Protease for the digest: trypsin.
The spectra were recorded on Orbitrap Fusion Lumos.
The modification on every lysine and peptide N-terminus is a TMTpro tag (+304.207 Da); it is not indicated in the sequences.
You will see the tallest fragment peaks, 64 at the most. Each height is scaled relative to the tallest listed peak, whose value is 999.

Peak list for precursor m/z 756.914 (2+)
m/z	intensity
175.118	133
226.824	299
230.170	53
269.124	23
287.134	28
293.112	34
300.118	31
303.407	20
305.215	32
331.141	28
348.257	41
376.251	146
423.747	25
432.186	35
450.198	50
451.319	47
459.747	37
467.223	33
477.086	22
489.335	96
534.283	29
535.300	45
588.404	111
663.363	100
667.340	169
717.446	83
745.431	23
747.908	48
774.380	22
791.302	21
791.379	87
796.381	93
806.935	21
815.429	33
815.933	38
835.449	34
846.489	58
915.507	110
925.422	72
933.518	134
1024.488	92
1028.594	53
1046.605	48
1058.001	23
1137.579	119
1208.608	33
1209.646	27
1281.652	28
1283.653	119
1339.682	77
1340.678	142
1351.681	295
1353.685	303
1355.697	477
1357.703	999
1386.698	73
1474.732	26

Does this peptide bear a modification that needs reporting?
Yes, it has deamidation on Q4.

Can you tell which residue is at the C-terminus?
Arginine [R].

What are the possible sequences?
ALVQ[Deamidated]ESIYER
Conf.: firm

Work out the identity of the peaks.
- y1, 175.118
- y3, 467.223
- y5, 667.340
- y6, 796.381
- y7, 925.422
- y8, 1024.488
- y9, 1137.579
- b1, 376.251
- b2, 489.335
- b3, 588.404
- b4, 717.446
- b5, 846.489
- b6, 933.518
- b7, 1046.605
- y2-17, 287.134
- y3-17, 450.198
- b6-18, 915.507
- b7-18, 1028.594
- a1, 348.257
- prec-18^2, 747.908
- intact tag, 305.215

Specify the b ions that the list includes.
b1, b2, b3, b4, b5, b6 and b7.